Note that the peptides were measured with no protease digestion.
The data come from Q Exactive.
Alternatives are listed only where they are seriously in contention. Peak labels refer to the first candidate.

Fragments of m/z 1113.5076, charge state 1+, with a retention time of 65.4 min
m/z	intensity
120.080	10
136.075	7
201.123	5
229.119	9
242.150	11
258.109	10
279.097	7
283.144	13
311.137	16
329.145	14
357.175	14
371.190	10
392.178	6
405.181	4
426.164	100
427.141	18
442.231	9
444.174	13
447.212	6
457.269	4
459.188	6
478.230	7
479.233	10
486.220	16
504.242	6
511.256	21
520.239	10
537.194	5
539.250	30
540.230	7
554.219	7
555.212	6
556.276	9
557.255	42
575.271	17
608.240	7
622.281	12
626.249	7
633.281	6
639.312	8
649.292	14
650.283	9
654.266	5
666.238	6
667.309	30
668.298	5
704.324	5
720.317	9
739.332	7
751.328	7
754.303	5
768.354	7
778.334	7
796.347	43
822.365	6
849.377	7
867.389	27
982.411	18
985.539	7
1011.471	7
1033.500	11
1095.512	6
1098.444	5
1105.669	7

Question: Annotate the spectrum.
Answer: 120.080 F immonium; 136.075 Y immonium; 229.119 y2-H2O; 242.150 int. LQ; 258.109 int. QE; 279.097 int. YD; 283.144 a2; 311.137 b2; 329.145 int. QEA; 357.175 int. DLQ; 371.190 int. LQE; 426.164 b3; 442.231 int. LQEA; 444.174 int. QEAD; 447.212 y4; 486.220 int. DLQE; 511.256 a4; 520.239 int. YDLQ; 539.250 b4; 557.255 y5-H2O; 575.271 y5; 639.312 a5; 649.292 b5-H2O; 650.283 b5-NH3; 667.309 b5; 768.354 a6; 778.334 b6-H2O; 796.347 b6; 849.377 b7-H2O; 867.389 b7; 982.411 b8; 1095.512 precursor-H2O

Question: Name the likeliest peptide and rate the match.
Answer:
#1 FYDLQEADL: very strong

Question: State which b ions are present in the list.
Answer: b2, b3, b4, b5, b6, b7 and b8.

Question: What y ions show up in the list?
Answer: y4 and y5.